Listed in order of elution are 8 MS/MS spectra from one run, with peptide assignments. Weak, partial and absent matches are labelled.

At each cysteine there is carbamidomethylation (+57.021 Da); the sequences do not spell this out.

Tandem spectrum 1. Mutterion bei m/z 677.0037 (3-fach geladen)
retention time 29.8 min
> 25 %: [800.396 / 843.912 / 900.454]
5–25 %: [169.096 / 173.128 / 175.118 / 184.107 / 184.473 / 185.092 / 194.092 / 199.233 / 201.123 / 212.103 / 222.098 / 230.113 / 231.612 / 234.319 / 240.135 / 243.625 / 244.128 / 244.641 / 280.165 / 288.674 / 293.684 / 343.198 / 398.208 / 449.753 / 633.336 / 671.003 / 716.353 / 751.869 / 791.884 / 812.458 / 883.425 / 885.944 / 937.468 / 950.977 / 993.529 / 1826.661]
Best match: QTLSPAEQEEW[Oxidation]NRVVAR
Posterior probability: 35%
Observed mass: 2027.989 Da
Peak assignments: y13(2+) at 800.40, y14(2+) at 843.91, y15(2+) at 900.45, y12(2+) at 751.87, precursor-H2O(3+) at 671.00, y16(2+) at 950.98, y1 at 175.12, y13-NH3(2+) at 791.88, internal-SP at 185.09, y11(2+) at 716.35, b2-H2O at 212.10, b2 at 230.11, internal-LS at 201.12, b15-H2O(2+) at 883.43, b3 at 343.20, internal-LS-CO at 173.13, internal-PA at 169.10

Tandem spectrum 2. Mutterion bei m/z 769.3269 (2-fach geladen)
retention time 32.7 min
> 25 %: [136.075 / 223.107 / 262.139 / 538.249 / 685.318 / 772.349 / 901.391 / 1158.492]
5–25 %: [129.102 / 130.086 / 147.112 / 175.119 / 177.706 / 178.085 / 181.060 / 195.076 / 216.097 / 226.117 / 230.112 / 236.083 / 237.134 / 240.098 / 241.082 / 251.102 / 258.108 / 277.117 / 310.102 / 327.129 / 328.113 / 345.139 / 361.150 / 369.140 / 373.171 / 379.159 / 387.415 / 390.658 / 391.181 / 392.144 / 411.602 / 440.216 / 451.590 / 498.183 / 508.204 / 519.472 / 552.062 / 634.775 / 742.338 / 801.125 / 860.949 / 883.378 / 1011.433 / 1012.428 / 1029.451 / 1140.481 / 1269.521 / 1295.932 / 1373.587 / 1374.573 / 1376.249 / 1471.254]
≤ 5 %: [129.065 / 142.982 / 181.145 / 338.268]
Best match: YSQEQESFFEDK selected as M+1
Posterior probability: 99%
Modified residues: none; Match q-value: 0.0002; Observed mass: 1536.639 Da (M+1 peak)
Peak assignments: immonium Y at 136.08, y7 at 901.39, y4 at 538.25, y2 at 262.14, y6 at 772.35, y9 at 1158.49, a2 at 223.11, y5 at 685.32, y8 at 1029.45, y8-NH3 at 1012.43, y3-H2O at 373.17, y1-H2O at 129.10, internal-QE at 258.11, y3 at 391.18, b3-H2O at 361.15, y1 at 147.11, internal-SQ at 216.10, y9-H2O at 1140.48, y10-H2O(2+) at 634.78, y10-NH3 at 1269.52, internal-SQE at 345.14, y7-H2O at 883.38, y11 at 1373.59, internal-FED at 392.14, internal-QE-H2O at 240.10, b4 at 508.20, internal-QE-CO at 230.11, y1-NH3 at 130.09, b2 at 251.10, internal-SQE-H2O at 327.13, internal-FE at 277.12, b3 at 379.16, y8-H2O at 1011.43

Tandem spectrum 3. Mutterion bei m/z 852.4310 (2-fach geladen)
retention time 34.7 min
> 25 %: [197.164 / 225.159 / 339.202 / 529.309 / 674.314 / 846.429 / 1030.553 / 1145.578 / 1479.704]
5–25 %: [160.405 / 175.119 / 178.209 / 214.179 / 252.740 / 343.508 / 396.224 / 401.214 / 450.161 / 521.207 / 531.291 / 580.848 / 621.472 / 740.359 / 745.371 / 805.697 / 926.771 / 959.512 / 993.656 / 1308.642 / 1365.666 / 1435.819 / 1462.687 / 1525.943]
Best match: [Delta:H(2)C(2)]-VVNGYDAITTDKPER
Posterior probability: 80%
Observed mass: 1702.847 Da
Peak assignments: a2 at 197.16, y13 at 1479.70, y4 at 529.31, y7 at 846.43, y10 at 1145.58, b2 at 225.16, y9 at 1030.55, b3 at 339.20, b6 at 674.31, y3 at 401.21, y12 at 1365.67, b4 at 396.22, y8 at 959.51, y13-NH3 at 1462.69, y11 at 1308.64, internal-NGYD at 450.16, y1 at 175.12, y13(2+) at 740.36

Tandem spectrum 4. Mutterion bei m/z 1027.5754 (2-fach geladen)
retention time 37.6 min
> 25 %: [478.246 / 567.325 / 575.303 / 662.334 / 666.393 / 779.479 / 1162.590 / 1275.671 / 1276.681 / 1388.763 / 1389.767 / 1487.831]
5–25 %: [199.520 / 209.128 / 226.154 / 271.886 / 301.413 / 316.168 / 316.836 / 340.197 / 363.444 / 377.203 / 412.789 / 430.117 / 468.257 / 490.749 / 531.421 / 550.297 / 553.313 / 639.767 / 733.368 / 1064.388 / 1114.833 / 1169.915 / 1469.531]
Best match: [Delta:H(2)C(2)]-AKGGQVVLLTNTLASPTTEK
Posterior probability: 85%
Modified residues: an acetaldehyde adduct on the N-terminus; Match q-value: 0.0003; Observed mass: 2053.136 Da
Peak assignments: y5 at 575.30, y6 at 662.33, y11 at 1162.59, y14 at 1487.83, b8 at 779.48, b7 at 666.39, y12+i at 1276.68, b6 at 567.33, y12 at 1275.67, y13+i at 1389.77, y4 at 478.25, y13 at 1388.76, y7 at 733.37, b5 at 468.26, y3 at 377.20, b6-NH3 at 550.30, b2 at 226.15, b2-NH3 at 209.13, b4 at 340.20

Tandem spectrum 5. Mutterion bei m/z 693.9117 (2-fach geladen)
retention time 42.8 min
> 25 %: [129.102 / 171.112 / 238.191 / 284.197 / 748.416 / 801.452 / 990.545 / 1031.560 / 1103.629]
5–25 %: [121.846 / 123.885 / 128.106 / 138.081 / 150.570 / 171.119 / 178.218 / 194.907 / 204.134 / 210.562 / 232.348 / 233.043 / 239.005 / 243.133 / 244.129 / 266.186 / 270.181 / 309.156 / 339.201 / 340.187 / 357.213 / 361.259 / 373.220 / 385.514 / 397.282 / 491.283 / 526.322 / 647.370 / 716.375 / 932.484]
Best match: [Acetyl]-IKIEITGVSTVGK
Posterior probability: 80%
Observed mass: 1385.809 Da
Peak assignments: y11 at 1103.63, y10 at 990.55, y1-H2O at 129.10, y8 at 748.42, b2 at 284.20, y2 at 204.13, internal-GVS at 244.13, b2-H2O at 266.19, y7 at 647.37, b4 at 526.32, y5 at 491.28, b3 at 397.28, a1 at 128.11

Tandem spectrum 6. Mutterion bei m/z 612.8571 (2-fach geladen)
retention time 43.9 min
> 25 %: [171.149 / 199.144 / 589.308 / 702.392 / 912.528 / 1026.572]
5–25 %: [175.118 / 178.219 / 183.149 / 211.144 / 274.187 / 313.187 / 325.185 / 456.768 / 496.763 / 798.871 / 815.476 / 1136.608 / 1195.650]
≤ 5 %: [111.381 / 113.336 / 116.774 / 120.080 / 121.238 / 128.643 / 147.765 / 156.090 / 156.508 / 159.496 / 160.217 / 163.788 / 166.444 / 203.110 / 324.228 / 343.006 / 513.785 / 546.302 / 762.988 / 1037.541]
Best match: VVNPLIWEVR
Posterior probability: 99%
Modified residues: none; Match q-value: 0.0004; Observed mass: 1223.700 Da
Peak assignments: y7 at 912.53, a2 at 171.15, y8 at 1026.57, b2 at 199.14, y4 at 589.31, y5 at 702.39, y1 at 175.12, y7(2+) at 456.77, y2 at 274.19, y6 at 815.48, internal-NPL at 325.19, internal-PL at 211.14, b3 at 313.19, internal-PL-CO at 183.15, internal-PLI at 324.23, y8(2+) at 513.79

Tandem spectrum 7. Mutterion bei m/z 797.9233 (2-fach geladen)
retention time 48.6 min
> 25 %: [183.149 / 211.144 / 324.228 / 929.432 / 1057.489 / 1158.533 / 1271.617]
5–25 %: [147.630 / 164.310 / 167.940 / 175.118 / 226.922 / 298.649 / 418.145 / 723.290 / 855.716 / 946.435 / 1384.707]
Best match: LPLITQNFNTMFR
Posterior probability: 99%
Modified residues: none; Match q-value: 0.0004; Observed mass: 1593.832 Da
Peak assignments: y9 at 1158.53, b2 at 211.14, a2 at 183.15, b3 at 324.23, y7 at 929.43, y10 at 1271.62, y8 at 1057.49, y11 at 1384.71, y1 at 175.12

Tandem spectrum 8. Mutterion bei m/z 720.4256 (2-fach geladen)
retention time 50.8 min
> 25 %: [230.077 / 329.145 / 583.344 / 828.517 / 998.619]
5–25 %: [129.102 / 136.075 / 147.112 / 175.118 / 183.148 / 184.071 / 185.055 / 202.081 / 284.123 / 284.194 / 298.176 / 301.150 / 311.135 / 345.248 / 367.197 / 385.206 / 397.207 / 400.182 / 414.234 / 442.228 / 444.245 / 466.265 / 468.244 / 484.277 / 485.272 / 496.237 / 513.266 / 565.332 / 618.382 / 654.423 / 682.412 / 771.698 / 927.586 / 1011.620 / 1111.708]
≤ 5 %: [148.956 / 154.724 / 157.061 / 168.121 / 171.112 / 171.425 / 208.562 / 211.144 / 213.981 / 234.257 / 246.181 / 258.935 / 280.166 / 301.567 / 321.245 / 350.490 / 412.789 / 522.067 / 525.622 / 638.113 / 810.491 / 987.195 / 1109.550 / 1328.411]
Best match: NN[Deamidated]VLAVPISSVVVK
Posterior probability: 70%
Next best: N[Deamidated]NVLAVPISSVVVK, 25%
Observed mass: 1438.837 Da
Peak assignments (first sequence): b2 at 230.08, y8 at 828.52, b3 at 329.15, y10 at 998.62, internal-PISSVV at 583.34, y11 at 1111.71, y9 at 927.59, y1-H2O at 129.10, b5 at 513.27, internal-PISSV at 484.28, a5 at 485.27, internal-PISS at 385.21, b5-NH3 at 496.24, y1 at 147.11, b4 at 442.23, internal-PI-CO at 183.15, a3 at 301.15, a4 at 414.23, y3 at 345.25, b3-H2O at 311.14, a2 at 202.08, internal-PIS at 298.18, internal-VLA at 284.19, y6 at 618.38, internal-PI at 211.14, y2 at 246.18, internal-PIS-H2O at 280.17, internal-AV at 171.11

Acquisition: Source species: Flavobacterium johnsoniae UW101. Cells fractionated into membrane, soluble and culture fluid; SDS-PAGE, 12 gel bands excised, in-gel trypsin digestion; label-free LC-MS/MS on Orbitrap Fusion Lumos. Recorded for this sample: strain: UW101; extract: SDS-PAGE gel bands, trypsin digest. The proteins underwent trypsin digestion. The instrument in this experiment was Orbitrap Fusion Lumos.